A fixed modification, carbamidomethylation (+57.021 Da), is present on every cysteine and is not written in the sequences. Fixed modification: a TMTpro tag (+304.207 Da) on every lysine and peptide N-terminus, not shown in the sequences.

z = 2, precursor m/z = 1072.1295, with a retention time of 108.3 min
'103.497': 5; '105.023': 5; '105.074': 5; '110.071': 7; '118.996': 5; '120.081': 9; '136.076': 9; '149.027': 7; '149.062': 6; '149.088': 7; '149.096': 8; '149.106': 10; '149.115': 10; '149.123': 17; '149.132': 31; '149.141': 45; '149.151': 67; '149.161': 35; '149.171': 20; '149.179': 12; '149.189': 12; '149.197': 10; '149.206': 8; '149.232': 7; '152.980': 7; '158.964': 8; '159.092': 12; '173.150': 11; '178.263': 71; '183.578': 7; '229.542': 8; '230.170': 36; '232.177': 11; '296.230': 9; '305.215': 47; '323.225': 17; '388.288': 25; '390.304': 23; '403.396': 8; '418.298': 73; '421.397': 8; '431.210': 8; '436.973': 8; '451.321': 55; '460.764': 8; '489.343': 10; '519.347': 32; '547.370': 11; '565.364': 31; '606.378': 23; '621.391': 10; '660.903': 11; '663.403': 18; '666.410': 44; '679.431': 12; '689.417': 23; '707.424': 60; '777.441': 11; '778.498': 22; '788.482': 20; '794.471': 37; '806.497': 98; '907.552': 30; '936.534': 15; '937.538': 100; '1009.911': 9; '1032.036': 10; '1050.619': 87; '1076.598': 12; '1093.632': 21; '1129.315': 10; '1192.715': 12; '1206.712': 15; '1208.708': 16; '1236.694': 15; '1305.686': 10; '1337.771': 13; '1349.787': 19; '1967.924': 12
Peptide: LTSTVMLWLQTNK
Probability: 0.99
Modified residues: only the fixed ones
Explained intensity: 57%
Source protein: F-actin-capping protein subunit beta (Capzb, P47757)
Residues: 169-181
Taxon: Mus musculus
Measured neutral mass: 2142.244 Da
Residues whose order the peaks leave open: none
Assigned peaks: {"159.092": "imm W", "305.215": "tag ion", "390.304": "a1", "418.298": "b1", "431.210": "internal-MLW", "451.321": "y1", "519.347": "b2", "565.364": "y2", "606.378": "b3", "666.410": "y3", "679.431": "a4", "689.417": "b4-H2O", "707.424": "b4", "777.441": "y4-NH3", "778.498": "a5", "788.482": "b5-H2O", "794.471": "y4", "806.497": "b5", "907.552": "y5", "937.538": "b6", "1050.619": "b7", "1076.598": "y6-NH3", "1093.632": "y6", "1206.712": "y7", "1208.708": "a8", "1236.694": "b8", "1337.771": "y8", "1349.787": "b9"}

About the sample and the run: Sample organism: Mus musculus. Sample conditions: material: heart. The proteins were cleaved with trypsin. Data were collected with HCD fragmentation on Orbitrap Fusion Lumos.